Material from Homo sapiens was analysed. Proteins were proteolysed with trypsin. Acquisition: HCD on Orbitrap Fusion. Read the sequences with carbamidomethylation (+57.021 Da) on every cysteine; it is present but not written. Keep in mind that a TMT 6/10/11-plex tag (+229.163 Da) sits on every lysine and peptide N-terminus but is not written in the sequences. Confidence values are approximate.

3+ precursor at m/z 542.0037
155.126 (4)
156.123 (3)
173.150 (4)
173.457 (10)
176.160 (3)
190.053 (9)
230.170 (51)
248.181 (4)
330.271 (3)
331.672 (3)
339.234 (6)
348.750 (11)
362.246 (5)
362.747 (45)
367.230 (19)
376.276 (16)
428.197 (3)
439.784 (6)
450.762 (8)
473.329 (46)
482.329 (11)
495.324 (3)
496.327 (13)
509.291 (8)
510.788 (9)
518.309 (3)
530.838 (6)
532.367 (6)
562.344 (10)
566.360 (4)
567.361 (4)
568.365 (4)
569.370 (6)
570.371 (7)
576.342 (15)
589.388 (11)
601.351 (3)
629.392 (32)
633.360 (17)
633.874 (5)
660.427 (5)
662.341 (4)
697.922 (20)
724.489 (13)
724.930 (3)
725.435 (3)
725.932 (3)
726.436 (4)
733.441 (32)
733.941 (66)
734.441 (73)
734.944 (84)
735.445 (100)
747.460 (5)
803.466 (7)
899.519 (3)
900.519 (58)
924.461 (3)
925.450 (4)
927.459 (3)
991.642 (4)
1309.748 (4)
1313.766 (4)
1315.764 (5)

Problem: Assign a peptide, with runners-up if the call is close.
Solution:
1) HKPGLCPK	99%

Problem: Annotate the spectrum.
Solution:
y6 900.519
cleaved tag 230.170
y2 473.329
b2(2+) 362.747
y7(2+) 629.392
b1 367.230
y3 633.360
y1 376.276
b6(2+) 576.342
b2 724.489
b5(2+) 496.327
y6(2+) 450.762
y5 803.466
a1 339.234
b4(2+) 439.784
b5 991.642
int(PGLC) 428.197

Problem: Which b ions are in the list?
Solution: b1, b2, b4, b5 and b6.